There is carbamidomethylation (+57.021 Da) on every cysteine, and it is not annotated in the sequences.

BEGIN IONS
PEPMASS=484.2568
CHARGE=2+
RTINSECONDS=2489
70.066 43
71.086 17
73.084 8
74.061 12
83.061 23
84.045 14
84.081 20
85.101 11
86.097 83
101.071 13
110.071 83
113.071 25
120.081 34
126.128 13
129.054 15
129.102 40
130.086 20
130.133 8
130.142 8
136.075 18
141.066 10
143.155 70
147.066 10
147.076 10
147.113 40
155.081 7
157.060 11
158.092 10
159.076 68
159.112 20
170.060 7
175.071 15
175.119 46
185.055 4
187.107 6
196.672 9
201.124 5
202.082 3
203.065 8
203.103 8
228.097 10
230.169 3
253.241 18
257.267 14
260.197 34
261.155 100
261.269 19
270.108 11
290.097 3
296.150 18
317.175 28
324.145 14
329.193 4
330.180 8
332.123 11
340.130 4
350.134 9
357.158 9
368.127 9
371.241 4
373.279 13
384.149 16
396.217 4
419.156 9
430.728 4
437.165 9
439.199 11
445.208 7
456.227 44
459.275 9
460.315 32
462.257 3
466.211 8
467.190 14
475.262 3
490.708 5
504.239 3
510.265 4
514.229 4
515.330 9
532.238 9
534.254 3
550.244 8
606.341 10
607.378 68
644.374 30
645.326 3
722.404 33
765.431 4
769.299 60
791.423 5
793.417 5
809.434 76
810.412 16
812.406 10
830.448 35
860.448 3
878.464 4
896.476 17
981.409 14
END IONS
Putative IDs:
1. ASSDFSLLK: confident
Modifications: none
Formula: C43H70N10O15
Precursor mass error: -3.3 ppm
Backbone bonds with an ion: 8 of 8
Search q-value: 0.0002
Protein match: Ras guanine nucleotide exchange factor A (SMACR_02464, A0A8S8ZVK7)
Protein's organism: Sordaria macrospora
Measured neutral mass: 966.499 Da
Annotated peaks: [(147.113, "y1"), (260.197, "y2"), (373.279, "y3"), (460.315, "y4"), (607.378, "y5"), (722.404, "y6"), (809.434, "y7"), (896.476, "y8"), (159.076, "b2"), (129.102, "y1-H2O"), (130.086, "y1-NH3"), (791.423, "y7-H2O"), (396.217, "y7-H2O 2+"), (878.464, "y8-H2O"), (141.066, "b2-H2O"), (228.097, "b3-H2O"), (475.262, "precursor-H2O 2+"), (290.097, "internal SSD"), (332.123, "internal SDF-H2O"), (350.134, "internal SDF"), (437.165, "internal SSDF"), (84.081, "immonium K-NH3"), (86.097, "immonium L/I"), (120.081, "immonium F")]

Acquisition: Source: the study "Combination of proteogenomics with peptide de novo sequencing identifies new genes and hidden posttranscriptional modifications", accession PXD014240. The sample was prepared from Sordaria macrospora. Recorded for this sample: strain: R19027 (wild type); genotype: wild type; genome: PRJNA391581; material: mycelium; time: 7 days; medium: BMM liquid medium; method: trypsin digestion, pH 8. Proteins were cut into peptides with trypsin.